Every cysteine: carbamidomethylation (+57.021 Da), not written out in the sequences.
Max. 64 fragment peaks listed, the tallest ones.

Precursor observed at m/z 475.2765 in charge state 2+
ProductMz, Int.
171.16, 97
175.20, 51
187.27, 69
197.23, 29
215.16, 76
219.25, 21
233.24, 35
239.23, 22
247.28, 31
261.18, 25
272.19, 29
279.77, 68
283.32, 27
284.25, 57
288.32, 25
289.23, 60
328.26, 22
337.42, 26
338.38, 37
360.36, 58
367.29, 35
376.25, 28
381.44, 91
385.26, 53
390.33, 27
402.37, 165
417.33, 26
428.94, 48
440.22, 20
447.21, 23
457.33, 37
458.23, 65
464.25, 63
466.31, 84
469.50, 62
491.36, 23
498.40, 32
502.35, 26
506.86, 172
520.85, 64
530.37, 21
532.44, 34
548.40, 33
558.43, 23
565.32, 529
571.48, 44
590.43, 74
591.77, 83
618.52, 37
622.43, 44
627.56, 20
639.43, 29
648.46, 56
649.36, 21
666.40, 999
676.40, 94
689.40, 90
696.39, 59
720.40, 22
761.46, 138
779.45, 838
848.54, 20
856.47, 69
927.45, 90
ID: GILTYLNR
Match confidence: near certain, 99%
Modified residues: none
Chemical formula: C43H72N12O12
Calculated mass: 948.5393 Da
Error: -0.9 ppm
Share of listed intensity explained: 59%
Measured neutral mass: 948.538 Da
Residues whose order the peaks leave open: G1-I2
Ions assigned:
* 666.40 = y5
* 779.45 = y6
* 565.32 = y4
* 402.37 = y3
* 761.46 = y6-H2O
* 171.16 = b2
* 381.44 = y6-H2O(2+)
* 466.31 = precursor-H2O(2+)
* 289.23 = y2
* 284.25 = b3
* 648.46 = y5-H2O
* 175.20 = y1
* 367.29 = b4-H2O
* 272.19 = y2-NH3
* 530.37 = b5-H2O

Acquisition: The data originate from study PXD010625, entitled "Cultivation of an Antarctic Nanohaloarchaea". Proteolysis: trypsin. Spectrometer: Orbitrap Fusion Lumos. Fragment m/z values are accurate only to about 0.5.